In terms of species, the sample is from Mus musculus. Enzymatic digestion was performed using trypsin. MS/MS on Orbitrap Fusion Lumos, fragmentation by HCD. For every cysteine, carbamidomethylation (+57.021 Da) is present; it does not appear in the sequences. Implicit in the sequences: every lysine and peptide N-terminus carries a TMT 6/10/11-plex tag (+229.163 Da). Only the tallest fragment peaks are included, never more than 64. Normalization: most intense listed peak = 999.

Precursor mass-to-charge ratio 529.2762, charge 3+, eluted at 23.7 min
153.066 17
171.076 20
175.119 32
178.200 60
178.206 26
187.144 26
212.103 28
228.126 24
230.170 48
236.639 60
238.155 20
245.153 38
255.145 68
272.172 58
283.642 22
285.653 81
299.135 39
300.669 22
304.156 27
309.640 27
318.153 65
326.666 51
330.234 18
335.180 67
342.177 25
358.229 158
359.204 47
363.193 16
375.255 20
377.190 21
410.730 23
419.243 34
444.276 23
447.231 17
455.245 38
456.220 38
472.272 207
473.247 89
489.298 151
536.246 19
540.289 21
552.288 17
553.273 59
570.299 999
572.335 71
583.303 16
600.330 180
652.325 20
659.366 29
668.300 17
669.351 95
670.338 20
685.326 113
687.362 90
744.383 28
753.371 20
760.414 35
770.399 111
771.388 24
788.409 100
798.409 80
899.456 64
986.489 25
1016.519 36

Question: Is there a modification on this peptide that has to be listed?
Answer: The answer is no.

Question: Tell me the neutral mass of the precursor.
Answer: That works out to 1584.807 Da: (m/z − 1.00728) × 3.

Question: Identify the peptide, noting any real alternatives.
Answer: QNQSTLDPNSPR
Assignment confidence: 99%

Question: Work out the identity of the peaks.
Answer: y1 (175.12), y2 (272.17), y3 (359.20), y4 (473.25), y5 (570.30), y5 2+ (285.65), y6 (685.33), y7 (798.41), y8 (899.46), y9 (986.49), b1 (358.23), b2 (472.27), b3 (600.33), b4 (687.36), b5 (788.41), b7 (1016.52), y2-NH3 (255.15), y3-NH3 (342.18), y4-NH3 (456.22), y5-H2O (552.29), y5-NH3 (553.27), y6-NH3 (668.30), b2-NH3 (455.25), b3-NH3 (583.30), b4-H2O (669.35), b4-NH3 (670.34), b5-H2O (770.40), b5-NH3 (771.39), a1 (330.23), a2 (444.28), a3 (572.34), a4 (659.37), a5 (760.41), int. PN (212.10), int. PNS (299.14), whole tag (230.17)

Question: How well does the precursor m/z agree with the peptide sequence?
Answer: Using the theoretical m/z of 529.2759, one obtains an error of +0.6 ppm.

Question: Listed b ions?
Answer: b1, b2, b3, b4, b5 and b7.